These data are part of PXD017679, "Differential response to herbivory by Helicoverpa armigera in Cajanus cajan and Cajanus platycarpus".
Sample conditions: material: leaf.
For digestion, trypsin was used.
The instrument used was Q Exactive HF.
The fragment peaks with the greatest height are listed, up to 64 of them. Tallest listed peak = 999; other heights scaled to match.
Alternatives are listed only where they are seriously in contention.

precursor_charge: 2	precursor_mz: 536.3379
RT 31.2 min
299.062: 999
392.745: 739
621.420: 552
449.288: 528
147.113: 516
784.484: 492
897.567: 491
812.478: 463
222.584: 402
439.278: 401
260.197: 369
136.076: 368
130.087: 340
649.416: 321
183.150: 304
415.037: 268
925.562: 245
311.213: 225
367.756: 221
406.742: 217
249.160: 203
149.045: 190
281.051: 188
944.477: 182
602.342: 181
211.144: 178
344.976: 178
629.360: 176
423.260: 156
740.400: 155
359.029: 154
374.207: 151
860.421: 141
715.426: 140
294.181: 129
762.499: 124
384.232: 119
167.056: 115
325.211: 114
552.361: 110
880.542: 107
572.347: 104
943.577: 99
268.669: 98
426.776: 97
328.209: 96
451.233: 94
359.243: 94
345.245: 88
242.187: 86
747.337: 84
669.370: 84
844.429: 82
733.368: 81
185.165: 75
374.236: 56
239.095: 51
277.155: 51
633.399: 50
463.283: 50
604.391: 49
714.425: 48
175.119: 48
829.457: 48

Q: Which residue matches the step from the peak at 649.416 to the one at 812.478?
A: The observed gap, 163.062, agrees with the residue mass of tyrosine (Y), 163.063.

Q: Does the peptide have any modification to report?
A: No, nothing to report.

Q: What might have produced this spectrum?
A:
1) RGPKPIYLK: high, 95%

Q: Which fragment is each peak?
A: a6 621.42; y1 147.11; a7 784.48; a8 897.57; b7 812.48; b4 439.28; y2 260.20; immonium Y 136.08; y1-NH3 130.09; b6 649.42; b8 925.56; b7^2+ 406.74; y3 423.26; internal PIY 374.21; b6^2+ 325.21; b5^2+ 268.67; y2-H2O 242.19; y5 633.40; b8^2+ 463.28